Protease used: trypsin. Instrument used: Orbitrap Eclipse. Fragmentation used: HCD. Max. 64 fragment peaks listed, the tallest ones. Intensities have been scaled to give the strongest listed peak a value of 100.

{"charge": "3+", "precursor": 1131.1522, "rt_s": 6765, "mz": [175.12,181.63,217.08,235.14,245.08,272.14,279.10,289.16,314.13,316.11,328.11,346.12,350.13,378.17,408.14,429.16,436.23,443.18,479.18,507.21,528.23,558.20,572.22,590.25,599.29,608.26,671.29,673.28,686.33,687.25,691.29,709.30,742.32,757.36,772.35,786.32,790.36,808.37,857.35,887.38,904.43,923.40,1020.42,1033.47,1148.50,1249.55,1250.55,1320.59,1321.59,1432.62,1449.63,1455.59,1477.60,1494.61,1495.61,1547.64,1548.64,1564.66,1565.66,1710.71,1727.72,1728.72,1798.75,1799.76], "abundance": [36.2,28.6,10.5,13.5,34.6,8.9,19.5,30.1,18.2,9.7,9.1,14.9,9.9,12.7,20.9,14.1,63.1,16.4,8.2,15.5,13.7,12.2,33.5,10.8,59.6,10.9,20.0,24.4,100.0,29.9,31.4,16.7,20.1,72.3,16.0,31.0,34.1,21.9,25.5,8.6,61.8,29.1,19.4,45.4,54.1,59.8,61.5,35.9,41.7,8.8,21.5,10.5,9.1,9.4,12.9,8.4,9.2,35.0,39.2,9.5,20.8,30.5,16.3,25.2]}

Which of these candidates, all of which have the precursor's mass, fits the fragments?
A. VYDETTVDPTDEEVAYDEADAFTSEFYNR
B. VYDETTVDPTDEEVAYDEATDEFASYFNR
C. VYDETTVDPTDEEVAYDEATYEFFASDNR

B = VYDETTVDPTDEEVAYDEATDEFASYFNR.

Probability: 0.99
Assignments:
686.33  y5
757.36  y6
436.23  y3
904.43  y7
1250.55  y10 isotope
1249.55  y10
599.29  y4
1148.50  y9
1033.47  y8
1321.59  y11 isotope
1565.66  y13 isotope
175.12  y1
1320.59  y11
1564.66  y13
245.08  internal DE
790.36  b7-H2O
572.22  internal PTDEE
691.29  b6-H2O
1728.72  y14 isotope
289.16  y2
923.40  b8
1799.76  y15 isotope
808.37  b7
1449.63  y12
408.14  internal YDE
1727.72  y14
671.29  internal PTDEEV
279.10  internal YD
314.13  internal DPT
709.30  b6
443.18  internal PTDE
1798.75  y15
507.21  b4
346.12  internal DET
429.16  internal DPTD
235.14  a2
1495.61  b13 isotope
378.17  b3
608.26  b5
590.25  b5-H2O
217.08  internal TD
350.13  internal AYD
316.11  internal DEA
1494.61  b13
1548.64  y13-NH3 isotope
328.11  internal DET-H2O
272.14  y2-NH3
1547.64  y13-NH3
479.18  internal AYDE